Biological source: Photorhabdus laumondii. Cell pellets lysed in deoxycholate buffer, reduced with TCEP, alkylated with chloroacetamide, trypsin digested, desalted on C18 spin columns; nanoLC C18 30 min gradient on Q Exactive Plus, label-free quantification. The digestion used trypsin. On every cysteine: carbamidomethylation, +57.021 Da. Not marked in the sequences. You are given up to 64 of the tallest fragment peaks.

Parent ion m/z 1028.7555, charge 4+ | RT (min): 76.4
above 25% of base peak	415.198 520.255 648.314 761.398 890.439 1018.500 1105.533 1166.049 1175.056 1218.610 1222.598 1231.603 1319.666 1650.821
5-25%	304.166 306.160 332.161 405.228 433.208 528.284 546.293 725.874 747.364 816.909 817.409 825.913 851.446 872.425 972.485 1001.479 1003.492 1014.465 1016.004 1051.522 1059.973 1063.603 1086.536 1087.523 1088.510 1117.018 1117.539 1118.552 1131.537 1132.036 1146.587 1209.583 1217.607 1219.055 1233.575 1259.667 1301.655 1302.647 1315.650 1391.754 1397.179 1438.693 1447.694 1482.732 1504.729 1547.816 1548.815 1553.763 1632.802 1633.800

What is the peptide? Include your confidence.
VLIGGIMEHIEQAGVHSGDSACSLPAYTLSQEIQDVMR
Confidence in the match: near certain

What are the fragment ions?
mz,ion
306.160,y2
332.161,int(PAY)
405.228,y3
433.208,int(PAYT)
520.255,y4
546.293,int(PAYTL)
648.314,y5
761.398,y6
816.909,y14-H2O++
817.409,y14-NH3++
825.913,y14++
872.425,y7-H2O
890.439,y7
972.485,b19++
1001.479,y8-NH3
1016.004,b20++
1018.500,y8
1051.522,b21++
1063.603,b10
1087.523,y9-H2O
1088.510,y9-NH3
1105.533,y9
1131.537,b22++
1132.036,b22++ 13C
1166.049,b23-H2O++
1175.056,b23++
1218.610,y10
1222.598,b24-H2O++
1231.603,b24++
1301.655,y11-H2O
1302.647,y11-H2O 13C
1315.650,b26++
1319.666,y11
1397.179,b27++
1438.693,b28-H2O++
1447.694,b28++
1482.732,y12
1547.816,b15
1548.815,b15 13C
1553.763,y13
1632.802,y14-H2O
1633.800,y14-NH3
1650.821,y14